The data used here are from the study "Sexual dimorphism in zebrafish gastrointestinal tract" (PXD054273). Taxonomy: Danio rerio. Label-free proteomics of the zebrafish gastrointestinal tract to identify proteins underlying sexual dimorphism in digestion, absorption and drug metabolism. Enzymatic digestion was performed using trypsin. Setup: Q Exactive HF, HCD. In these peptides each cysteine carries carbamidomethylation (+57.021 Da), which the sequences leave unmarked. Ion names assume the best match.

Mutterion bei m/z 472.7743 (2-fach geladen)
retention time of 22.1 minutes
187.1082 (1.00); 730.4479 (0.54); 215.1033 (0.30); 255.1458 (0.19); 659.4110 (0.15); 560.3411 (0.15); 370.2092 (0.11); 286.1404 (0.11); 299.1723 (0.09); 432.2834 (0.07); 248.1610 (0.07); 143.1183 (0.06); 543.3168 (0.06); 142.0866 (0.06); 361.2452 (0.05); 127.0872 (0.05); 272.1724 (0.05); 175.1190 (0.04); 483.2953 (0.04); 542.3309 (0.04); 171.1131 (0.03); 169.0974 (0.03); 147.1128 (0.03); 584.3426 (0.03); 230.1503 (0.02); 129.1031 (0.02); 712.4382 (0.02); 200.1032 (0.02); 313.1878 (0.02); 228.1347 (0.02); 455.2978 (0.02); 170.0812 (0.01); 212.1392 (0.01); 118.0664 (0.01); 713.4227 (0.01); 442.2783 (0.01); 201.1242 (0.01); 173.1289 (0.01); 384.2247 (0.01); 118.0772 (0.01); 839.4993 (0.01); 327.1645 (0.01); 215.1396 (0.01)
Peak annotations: 147.11 y1, 248.16 y2, 361.25 y3, 432.28 y4, 560.34 y5, 659.41 y6, 730.45 y7, 215.10 b2, 286.14 b3, 129.10 y1-H2O, 230.15 y2-H2O, 542.33 y5-H2O, 543.32 y5-NH3, 712.44 y7-H2O, 713.42 y7-NH3, 187.11 a2, 143.12 VA-CO internal, 171.11 VA internal, 200.10 QA internal, 215.14 LT internal, 228.13 VQ internal, 299.17 AVQ internal, 313.19 QAL internal, 370.21 AVQA internal
Match: DVAVQALTK
Est. probability: 0.99
From protein: NAD(P)H dehydrogenase [quinone] 1 (nqo1, A0A2R8PW65)
Observed mass: 943.534 Da
Order not fixed by the main ion series: D1-V2